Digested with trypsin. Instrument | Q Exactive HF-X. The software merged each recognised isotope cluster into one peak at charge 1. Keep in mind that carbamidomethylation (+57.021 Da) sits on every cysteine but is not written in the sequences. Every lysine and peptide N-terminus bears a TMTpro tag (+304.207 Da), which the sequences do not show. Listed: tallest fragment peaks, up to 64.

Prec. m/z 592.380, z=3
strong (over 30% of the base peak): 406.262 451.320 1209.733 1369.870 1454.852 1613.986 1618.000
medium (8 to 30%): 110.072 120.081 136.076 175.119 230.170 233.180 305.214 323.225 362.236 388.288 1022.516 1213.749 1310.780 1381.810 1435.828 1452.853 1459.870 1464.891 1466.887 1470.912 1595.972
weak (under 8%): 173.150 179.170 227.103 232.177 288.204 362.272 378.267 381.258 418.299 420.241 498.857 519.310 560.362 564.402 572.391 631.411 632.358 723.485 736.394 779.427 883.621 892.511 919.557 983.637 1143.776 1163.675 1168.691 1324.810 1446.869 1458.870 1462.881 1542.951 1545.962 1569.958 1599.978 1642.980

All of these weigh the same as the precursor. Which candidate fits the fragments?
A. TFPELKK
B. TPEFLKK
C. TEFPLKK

TPEFLKK (B). The number of matched b and y ions is 8 for A, 11 for B and 8 for C.

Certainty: 99%
Interpreted peaks:
120.08  Imm-F
305.21  intact tag
378.27  a1
406.26  b1
451.32  y1
498.86  y3^2+
572.39  y4^2+
632.36  b3
779.43  b4
883.62  y2
892.51  b5
919.56  int PEFLK
1143.78  y4
1324.81  b6
1369.87  y6